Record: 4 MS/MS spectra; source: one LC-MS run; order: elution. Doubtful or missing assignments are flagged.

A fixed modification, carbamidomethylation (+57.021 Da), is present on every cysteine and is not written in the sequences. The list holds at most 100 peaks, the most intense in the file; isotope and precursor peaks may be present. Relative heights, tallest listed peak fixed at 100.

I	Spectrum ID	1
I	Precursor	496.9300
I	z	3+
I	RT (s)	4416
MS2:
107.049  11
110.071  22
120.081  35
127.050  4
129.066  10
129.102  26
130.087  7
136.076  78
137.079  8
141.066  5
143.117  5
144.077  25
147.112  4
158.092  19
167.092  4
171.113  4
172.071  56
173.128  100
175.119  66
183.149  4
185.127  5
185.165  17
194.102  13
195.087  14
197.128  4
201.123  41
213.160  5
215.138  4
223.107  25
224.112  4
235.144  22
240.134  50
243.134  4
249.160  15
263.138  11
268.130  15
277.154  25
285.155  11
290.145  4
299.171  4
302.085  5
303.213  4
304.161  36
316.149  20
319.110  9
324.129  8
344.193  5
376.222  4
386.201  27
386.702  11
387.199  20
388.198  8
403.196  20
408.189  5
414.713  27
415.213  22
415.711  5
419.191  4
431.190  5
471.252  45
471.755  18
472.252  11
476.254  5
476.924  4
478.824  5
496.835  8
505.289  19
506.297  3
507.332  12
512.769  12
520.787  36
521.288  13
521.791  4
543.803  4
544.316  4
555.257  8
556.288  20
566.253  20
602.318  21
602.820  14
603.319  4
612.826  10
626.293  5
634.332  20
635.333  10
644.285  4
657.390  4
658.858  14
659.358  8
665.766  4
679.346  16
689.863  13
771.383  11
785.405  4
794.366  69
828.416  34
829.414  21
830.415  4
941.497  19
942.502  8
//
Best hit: [Carbamyl]-QLYVLGHEAMKR picked at isotope +1
How sure: 90%
Assigned peaks:
175.12	y1
303.21	y2
505.29	y4
634.33	y5
386.20	y6++
828.42	y7
414.71	y7++
941.50	y8
471.25	y8++
520.79	y9++
602.32	y10++
658.86	y11++
172.07	b1
285.16	b2
158.09	y1-NH3
268.13	b2-NH3
431.19	b3-NH3
144.08	a1
324.13	internal-GHE
376.22	internal-LYV
110.07	imm. H
136.08	imm. Y
137.08	imm. Y isotope
386.70	y6++ isotope
415.21	y7++ isotope
415.71	y7++ 2nd isotope
471.76	y8++ isotope
472.25	y8++ 2nd isotope
506.30	y4 isotope
521.29	y9++ isotope
521.79	y9++ 2nd isotope
602.82	y10++ isotope
603.32	y10++ 2nd isotope
635.33	y5 isotope
659.36	y11++ isotope
829.41	y7 isotope
830.42	y7 2nd isotope
942.50	y8 isotope

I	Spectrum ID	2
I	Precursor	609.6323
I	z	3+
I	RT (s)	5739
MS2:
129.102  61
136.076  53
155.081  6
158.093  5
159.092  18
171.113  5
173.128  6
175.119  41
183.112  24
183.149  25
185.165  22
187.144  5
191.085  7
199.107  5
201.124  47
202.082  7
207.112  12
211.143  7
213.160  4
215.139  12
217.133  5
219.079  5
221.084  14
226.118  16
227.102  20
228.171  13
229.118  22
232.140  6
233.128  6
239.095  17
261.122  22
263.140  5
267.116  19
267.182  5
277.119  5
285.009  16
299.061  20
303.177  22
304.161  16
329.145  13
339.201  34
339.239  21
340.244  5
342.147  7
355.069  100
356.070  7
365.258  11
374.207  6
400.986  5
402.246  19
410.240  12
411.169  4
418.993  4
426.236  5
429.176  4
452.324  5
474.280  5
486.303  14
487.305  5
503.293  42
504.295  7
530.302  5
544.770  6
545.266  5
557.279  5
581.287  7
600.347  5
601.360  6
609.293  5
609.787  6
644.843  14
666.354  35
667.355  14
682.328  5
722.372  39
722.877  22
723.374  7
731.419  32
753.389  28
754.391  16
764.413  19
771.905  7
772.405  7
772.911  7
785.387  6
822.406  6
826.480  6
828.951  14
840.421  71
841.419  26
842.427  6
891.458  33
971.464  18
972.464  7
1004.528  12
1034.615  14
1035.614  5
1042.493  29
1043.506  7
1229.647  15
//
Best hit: EVMSPLQAMSSYTVAGR
How sure: 99%
Assigned peaks:
175.12	y1
232.14	y2
303.18	y3
402.25	y4
503.29	y5
666.35	y6
753.39	y7
840.42	y8
971.46	y9
1042.49	y10
229.12	b2
785.39	b7
158.09	y1-NH3
822.41	y8-H2O
342.15	b3-H2O
429.18	b4-H2O
201.12	a2
339.20	internal-PLQ
410.24	internal-PLQA
426.24	internal-SPLQ
136.08	imm. Y
504.30	y5 isotope
667.36	y6 isotope
754.39	y7 isotope
841.42	y8 isotope
842.43	y8 2nd isotope
972.46	y9 isotope

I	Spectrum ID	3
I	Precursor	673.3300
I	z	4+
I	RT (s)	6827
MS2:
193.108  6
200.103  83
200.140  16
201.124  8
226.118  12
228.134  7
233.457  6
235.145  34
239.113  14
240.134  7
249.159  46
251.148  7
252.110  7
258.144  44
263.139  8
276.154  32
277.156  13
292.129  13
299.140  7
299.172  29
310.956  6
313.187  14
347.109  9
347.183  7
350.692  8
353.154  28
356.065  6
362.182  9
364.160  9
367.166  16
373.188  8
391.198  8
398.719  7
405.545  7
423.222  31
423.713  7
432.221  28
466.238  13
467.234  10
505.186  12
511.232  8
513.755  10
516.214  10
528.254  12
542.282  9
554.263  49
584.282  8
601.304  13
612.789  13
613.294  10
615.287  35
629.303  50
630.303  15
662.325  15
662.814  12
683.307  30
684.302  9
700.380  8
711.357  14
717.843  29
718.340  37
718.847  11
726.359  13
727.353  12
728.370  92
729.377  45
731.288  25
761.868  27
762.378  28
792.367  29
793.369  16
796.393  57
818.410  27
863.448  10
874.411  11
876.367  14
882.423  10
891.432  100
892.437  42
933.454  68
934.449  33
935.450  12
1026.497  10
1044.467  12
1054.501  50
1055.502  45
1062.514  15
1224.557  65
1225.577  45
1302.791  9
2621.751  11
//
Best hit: VYTHNLYYLAQVYQHLEMFEK picked at isotope +1
How sure: 90%
Assigned peaks:
276.15	y2
423.22	y3
554.26	y4
683.31	y5
796.39	y6
933.45	y7
467.23	y7++
1224.56	y9
612.79	y9++
662.33	y10++
726.36	y11++
761.87	y12++
818.41	y13++
263.14	b2
615.29	b5
728.37	b6
891.43	b7
1054.50	b8
258.14	y2-H2O
1044.47	y8-NH3
717.84	y11-NH3++
299.14	b5-H2O++
711.36	b6-NH3
874.41	b7-NH3
235.15	a2
700.38	a6
1026.50	a8
200.10	internal-AQ
200.14	internal-NL-CO
228.13	internal-NL
239.11	internal-TH
249.16	internal-LY-CO
251.15	internal-HL
252.11	internal-HN
277.16	internal-LY
292.13	internal-YQ
299.17	internal-AQV
313.19	internal-LAQ
353.15	internal-THN
391.20	internal-NLY
466.24	internal-THNL
511.23	internal-HLEM
528.25	internal-HNLY
613.29	y9++ isotope
718.34	y11-NH3++ isotope
718.85	y11-NH3++ 2nd isotope
729.38	b6 isotope
892.44	b7 isotope
934.45	y7 isotope
935.45	y7 2nd isotope
1055.50	b8 isotope

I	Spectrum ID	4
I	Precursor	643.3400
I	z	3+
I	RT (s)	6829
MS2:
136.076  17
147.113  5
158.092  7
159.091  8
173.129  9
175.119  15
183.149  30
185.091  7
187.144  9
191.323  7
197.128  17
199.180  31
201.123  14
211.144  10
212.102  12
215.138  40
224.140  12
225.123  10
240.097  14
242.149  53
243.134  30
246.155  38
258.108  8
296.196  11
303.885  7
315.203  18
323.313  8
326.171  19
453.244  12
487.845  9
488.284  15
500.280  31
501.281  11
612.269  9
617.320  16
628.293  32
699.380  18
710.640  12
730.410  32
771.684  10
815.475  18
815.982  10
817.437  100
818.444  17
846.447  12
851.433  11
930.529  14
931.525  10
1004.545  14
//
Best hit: QLEQELQQLSLELEAR picked at isotope +1
How sure: 35%
Alternative assignments: QLEQELQQ[Deamidated]LSLELEAR - 35%; QLEQELQ[Deamidated]QLSLELEAR - 20%
Assigned peaks (best match):
175.12	y1
246.16	y2
488.28	y4
617.32	y5
730.41	y6
817.44	y7
930.53	y8
242.15	b2
628.29	b5
158.09	y1-NH3
224.14	b2-H2O
225.12	b2-NH3
851.43	b7-H2O
173.13	internal-LS-CO
201.12	internal-LS
215.14	internal-LE-CO
240.10	internal-EQ-H2O
243.13	internal-LE
258.11	internal-EQ
818.44	y7 isotope
931.53	y8 isotope

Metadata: Sampled organism(s): Homo sapiens. Recorded for this sample: material: cultured cells; fraction: HILIC fraction 11. Peptides were generated by digestion with trypsin. The experiment used HCD for fragmentation.